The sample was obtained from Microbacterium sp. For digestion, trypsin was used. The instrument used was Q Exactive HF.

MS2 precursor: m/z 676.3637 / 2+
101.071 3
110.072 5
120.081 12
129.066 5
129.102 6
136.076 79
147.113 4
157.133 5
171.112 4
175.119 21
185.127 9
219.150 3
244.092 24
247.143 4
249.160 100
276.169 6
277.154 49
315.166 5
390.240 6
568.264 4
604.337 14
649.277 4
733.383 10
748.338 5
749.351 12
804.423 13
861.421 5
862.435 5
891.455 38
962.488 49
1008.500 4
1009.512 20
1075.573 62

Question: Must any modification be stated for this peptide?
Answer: No.

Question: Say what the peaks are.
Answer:
  175.119 y(1)
  276.169 y(2)
  604.337 y(5)
  733.383 y(6)
  804.423 y(7)
  891.455 y(8)
  962.488 y(9)
  1075.573 y(10)
  277.154 b(2)
  390.240 b(3)
  249.160 a(2)
  157.133 internal LA-CO
  185.127 internal LA
  101.071 immonium Q
  136.076 immonium Y

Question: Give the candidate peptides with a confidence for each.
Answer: YILASAEQSLTR (85%) / YLLASAEQSLTR (10%)

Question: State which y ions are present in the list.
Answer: y1, y2, y5, y6, y7, y8, y9 and y10.

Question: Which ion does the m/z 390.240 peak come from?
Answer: It is b(3) at m/z 390.240: the first 3 residues (YIL), charge 1+.

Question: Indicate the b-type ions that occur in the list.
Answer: b2 and b3.

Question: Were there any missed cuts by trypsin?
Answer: There are none.